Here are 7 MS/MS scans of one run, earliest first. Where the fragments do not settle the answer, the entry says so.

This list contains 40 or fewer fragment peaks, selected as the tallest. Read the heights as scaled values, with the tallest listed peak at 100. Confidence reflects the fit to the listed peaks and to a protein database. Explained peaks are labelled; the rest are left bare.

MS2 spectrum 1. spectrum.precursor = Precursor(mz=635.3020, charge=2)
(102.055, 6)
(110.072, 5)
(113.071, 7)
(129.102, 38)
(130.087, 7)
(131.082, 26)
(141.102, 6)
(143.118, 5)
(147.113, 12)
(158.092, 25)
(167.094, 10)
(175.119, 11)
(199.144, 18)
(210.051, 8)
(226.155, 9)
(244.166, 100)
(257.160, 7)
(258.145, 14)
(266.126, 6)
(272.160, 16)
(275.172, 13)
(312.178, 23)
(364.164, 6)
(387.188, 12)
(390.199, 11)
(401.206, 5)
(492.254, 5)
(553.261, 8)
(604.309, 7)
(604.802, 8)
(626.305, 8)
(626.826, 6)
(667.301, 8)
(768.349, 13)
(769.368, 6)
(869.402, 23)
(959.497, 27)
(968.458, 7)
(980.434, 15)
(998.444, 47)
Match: unassigned
Observed mass: 1268.589 Da

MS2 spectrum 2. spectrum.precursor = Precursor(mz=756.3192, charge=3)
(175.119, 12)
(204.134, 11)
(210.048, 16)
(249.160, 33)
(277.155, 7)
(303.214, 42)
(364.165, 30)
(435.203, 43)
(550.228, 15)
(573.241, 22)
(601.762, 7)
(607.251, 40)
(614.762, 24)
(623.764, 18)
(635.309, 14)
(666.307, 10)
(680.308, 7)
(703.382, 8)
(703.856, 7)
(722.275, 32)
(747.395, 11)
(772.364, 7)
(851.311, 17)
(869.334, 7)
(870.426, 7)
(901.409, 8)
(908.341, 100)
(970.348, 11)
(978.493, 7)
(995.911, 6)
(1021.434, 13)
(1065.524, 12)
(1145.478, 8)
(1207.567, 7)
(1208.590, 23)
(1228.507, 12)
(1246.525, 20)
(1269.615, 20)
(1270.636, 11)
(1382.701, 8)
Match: unidentified
Observed mass: 2265.936 Da

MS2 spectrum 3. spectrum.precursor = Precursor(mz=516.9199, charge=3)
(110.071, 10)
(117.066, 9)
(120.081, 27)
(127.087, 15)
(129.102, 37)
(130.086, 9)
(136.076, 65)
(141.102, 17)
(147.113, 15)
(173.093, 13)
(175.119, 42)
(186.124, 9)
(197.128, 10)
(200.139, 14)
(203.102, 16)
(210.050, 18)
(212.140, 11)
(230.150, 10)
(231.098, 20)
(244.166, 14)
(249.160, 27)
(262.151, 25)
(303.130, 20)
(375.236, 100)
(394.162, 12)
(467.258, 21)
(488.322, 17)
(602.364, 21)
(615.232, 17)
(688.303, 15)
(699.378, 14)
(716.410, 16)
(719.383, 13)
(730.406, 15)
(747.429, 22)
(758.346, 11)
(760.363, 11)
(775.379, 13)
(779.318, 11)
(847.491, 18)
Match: no confident match
Observed mass: 1547.738 Da

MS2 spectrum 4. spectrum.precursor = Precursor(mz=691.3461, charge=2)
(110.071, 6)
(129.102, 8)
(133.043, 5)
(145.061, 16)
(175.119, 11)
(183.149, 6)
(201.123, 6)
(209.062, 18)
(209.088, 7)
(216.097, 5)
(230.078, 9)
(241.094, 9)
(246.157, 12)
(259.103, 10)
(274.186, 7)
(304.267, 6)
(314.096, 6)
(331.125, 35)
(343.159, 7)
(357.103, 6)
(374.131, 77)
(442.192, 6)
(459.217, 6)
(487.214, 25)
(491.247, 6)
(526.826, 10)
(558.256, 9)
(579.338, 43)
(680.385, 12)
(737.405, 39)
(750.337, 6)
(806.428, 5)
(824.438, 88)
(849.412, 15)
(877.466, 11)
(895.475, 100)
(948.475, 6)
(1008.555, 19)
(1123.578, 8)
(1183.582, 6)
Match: no confident match
Observed mass: 1380.678 Da

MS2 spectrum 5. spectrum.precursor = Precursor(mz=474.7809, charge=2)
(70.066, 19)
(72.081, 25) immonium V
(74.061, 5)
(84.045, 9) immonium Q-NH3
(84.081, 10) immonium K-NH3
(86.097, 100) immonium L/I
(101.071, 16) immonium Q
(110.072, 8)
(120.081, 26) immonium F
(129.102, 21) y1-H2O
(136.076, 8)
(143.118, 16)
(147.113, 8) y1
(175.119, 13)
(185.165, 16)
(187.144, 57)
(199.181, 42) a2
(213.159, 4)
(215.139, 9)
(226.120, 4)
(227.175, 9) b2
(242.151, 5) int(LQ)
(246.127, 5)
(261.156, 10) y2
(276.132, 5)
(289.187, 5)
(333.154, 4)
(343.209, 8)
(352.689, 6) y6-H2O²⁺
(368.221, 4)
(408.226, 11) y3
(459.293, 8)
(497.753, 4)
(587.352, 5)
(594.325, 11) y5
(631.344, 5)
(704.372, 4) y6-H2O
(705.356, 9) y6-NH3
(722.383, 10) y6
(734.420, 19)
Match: LLQSVFNK, probability 0.85 or something unlisted, probability 0.15
Chemical formula: C44H73N11O12 | Share of listed intensity explained: 59% | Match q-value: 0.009 | Protein's organism: Toxoplasma gondii | Observed mass: 947.547 Da | Order not fixed by the main ion series: S4-V5

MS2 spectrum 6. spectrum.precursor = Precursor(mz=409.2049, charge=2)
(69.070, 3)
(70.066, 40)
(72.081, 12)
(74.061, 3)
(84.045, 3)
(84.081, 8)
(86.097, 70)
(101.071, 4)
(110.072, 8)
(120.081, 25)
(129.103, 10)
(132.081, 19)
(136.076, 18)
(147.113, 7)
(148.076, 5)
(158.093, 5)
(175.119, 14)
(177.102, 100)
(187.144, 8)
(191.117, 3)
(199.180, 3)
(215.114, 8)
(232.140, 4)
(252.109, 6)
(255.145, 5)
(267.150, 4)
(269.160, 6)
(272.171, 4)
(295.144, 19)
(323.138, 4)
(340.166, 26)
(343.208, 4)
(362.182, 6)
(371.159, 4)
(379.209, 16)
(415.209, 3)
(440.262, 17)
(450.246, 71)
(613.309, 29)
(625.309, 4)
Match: no peptide assigned
Observed mass: 816.395 Da

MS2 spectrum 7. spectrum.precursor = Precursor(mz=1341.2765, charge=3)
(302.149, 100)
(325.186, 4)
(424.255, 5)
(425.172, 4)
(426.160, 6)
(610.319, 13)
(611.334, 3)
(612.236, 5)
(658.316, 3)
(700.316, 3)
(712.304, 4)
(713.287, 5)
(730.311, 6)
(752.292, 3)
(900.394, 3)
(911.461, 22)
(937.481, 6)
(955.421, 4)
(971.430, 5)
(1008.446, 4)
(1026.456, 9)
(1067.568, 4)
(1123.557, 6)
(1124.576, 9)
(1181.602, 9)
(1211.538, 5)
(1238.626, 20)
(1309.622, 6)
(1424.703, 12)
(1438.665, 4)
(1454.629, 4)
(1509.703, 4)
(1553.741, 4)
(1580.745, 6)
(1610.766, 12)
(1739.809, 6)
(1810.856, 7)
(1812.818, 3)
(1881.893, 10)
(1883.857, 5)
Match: no reliable match
Observed mass: 4020.808 Da

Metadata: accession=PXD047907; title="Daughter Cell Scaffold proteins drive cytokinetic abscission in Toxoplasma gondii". organism=Toxoplasma gondii GT1. Recorded for this sample: material: tachyzoites. Protein digestion was performed with trypsin. Data were collected on Q Exactive.